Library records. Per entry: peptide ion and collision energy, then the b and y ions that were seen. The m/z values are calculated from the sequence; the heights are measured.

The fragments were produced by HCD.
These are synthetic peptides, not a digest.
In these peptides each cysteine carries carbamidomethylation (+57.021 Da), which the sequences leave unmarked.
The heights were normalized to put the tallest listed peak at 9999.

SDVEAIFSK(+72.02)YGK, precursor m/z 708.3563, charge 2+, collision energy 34
147.113: 931 = y1
203.066: 3459 = b2
204.134: 2088 = y2
302.135: 3423 = b3
367.198: 5209 = y3
401.211: 143 = y6²⁺
431.177: 1866 = b4
502.214: 2751 = b5
567.314: 2612 = y4
615.298: 432 = b6
635.304: 91 = b11²⁺
654.346: 5366 = y5
801.414: 9999 = y6
914.498: 5327 = y7
985.535: 6030 = y8
1114.578: 3940 = y9
1213.646: 508 = y10

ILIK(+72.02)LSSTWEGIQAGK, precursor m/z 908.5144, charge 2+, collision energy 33
147.113: 917 = y1
204.134: 1794 = y2
227.175: 9999 = b2
275.171: 2477 = y3
340.259: 1775 = b3
403.230: 3684 = y4
516.314: 994 = y5
540.376: 4108 = b4
573.336: 4865 = y6
653.460: 440 = b5
702.378: 2964 = y7
888.457: 2612 = y8
989.505: 1455 = y9
1076.537: 2973 = y10
1163.569: 9628 = y11
1276.653: 6381 = y12
1476.769: 2536 = y13
1589.853: 576 = y14

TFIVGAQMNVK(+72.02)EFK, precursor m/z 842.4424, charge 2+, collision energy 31
147.113: 747 = y1
249.123: 9999 = b2
294.181: 1008 = y2
362.207: 3310 = b3
423.224: 750 = y3
461.276: 191 = b4
518.297: 174 = b5
548.279: 188 = y8²⁺
589.334: 173 = b6
623.340: 2132 = y4
631.334: 18 = b11²⁺
661.842: 112 = y11²⁺
717.393: 300 = b7
722.408: 562 = y5
836.451: 1088 = y6
848.433: 80 = b8
967.492: 1321 = y7
1095.550: 583 = y8
1166.587: 822 = y9
1223.609: 3715 = y10
1322.677: 1595 = y11
1435.761: 64 = y12

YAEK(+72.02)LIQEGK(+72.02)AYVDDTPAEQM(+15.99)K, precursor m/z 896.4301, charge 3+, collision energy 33
147.113: 7143 = y1
235.108: 3515 = b2
294.148: 1755 = y2
360.173: 2084 = y6²⁺
422.207: 2751 = y3
551.249: 3596 = y4
564.266: 3523 = b4
677.350: 7367 = b5
719.339: 9999 = y6
790.435: 3928 = b6
820.387: 5341 = y7
935.414: 3164 = y8
1047.536: 2944 = b8
1050.441: 6742 = y9
1149.509: 2817 = y10
1383.610: 2544 = y12

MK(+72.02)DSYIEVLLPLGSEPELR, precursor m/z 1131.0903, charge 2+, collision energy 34
175.119: 799 = y1
288.203: 1219 = y2
332.164: 1197 = b2
447.191: 1581 = b3
514.298: 2157 = y4
534.223: 460 = b4
643.341: 186 = y5
697.286: 417 = b5
730.373: 250 = y6
782.951: 62 = y14²⁺
787.394: 763 = y7
810.370: 299 = b6
900.479: 239 = y8
939.413: 313 = b7
997.531: 9999 = y9
1038.481: 313 = b8
1110.615: 3205 = y10
1151.565: 143 = b9
1223.699: 3049 = y11
1322.768: 1488 = y12
1451.810: 2220 = y13
1564.895: 1532 = y14
1727.958: 295 = y15
1814.990: 281 = y16
1930.017: 250 = y17